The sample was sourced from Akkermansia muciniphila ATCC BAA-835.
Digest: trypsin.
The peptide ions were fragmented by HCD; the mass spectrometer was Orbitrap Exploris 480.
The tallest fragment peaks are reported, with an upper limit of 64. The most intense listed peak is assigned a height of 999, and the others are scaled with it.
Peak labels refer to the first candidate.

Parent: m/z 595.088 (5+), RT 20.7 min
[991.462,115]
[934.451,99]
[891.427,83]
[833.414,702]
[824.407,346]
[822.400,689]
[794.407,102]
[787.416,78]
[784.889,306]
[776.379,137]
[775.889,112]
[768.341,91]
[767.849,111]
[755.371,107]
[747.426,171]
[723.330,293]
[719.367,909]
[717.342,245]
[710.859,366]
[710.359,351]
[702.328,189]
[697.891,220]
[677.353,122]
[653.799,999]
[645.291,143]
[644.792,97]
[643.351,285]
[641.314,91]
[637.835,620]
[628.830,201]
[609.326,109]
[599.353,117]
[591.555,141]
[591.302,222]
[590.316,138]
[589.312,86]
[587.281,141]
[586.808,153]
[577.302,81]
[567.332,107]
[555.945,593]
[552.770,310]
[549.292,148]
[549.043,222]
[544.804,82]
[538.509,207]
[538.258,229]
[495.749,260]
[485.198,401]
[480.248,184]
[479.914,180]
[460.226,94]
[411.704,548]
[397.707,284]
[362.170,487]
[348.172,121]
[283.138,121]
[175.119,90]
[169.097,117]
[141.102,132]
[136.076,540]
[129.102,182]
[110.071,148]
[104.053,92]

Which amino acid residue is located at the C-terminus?
Arginine (R).

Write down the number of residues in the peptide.
The peptide is 24 residues long.

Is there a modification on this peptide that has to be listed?
Negative.

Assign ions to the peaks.
mz,ion
104.05,imm. M
110.07,imm. H
136.08,imm. Y
141.10,int(PA-CO)
169.10,int(PA)
175.12,y1
283.14,int(PAN)
362.17,b5++
411.70,b6++
460.23,b7++
479.91,y11+++
480.25,y11+++ 13C
485.20,int(PANSD)
495.75,b8++
544.80,y8++
552.77,b9++
555.95,y13+++
587.28,b10-H2O++
609.33,y9++
628.83,y10-H2O++
637.84,y10++
644.79,b11-H2O++
645.29,b11-NH3++
653.80,b11++
702.33,b12++
710.36,y11-H2O++
710.86,y11-NH3++
717.34,y18+++
719.37,y11++
723.33,b5
767.85,b13++
775.89,y12-H2O++
776.38,y12-NH3++
784.89,y12++
794.41,a6
822.40,b6
824.41,y13-H2O++
833.41,y13++
934.45,y15++
991.46,y16++

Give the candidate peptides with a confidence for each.
YHRHEVPANSDPMYGELELRDRMR
Match confidence: near certain, 99%

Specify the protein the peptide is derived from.
Metal dependent phosphohydrolase (Amuc_0937, B2UQN4), residues 423 to 446.

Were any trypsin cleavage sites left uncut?
missed=3; after R3, R20 and R22.